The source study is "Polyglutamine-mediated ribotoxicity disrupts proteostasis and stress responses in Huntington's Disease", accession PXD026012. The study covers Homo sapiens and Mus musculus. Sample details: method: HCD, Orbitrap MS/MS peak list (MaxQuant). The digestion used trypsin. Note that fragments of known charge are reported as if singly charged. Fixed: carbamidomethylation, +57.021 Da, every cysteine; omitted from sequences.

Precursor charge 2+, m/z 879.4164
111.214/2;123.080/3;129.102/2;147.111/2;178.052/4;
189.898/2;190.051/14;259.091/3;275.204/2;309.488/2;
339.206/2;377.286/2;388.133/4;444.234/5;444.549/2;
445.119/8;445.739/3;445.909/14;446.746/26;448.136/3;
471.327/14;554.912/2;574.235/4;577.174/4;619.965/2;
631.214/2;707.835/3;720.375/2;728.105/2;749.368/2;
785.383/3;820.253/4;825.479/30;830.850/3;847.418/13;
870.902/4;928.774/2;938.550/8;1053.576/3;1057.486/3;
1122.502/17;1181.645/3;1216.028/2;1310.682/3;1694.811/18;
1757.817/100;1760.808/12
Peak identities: 147.11 -> y(1) | 275.20 -> y(2) | 471.33 -> y(4) | 825.48 -> y(7) | 938.55 -> y(8) | 1053.58 -> y(9) | 1181.65 -> y(10) | 1310.68 -> y(11) | 720.38 -> y(12) 2+ | 190.05 -> b(1) | 448.14 -> b(3) | 577.17 -> b(4) | 820.25 -> b(6) | 129.10 -> y(1)-H2O | 870.90 -> precursor-NH3 2+ | 1757.82 -> precursor | 388.13 -> EEE internal
Shortlist:
1) [Acetyl]-M[Oxidation]EEEQDLPEQPVKK	99%
Molecular formula: C74H120N18O29S; Explained intensity: 54%; Cleavages seen: 10 of 13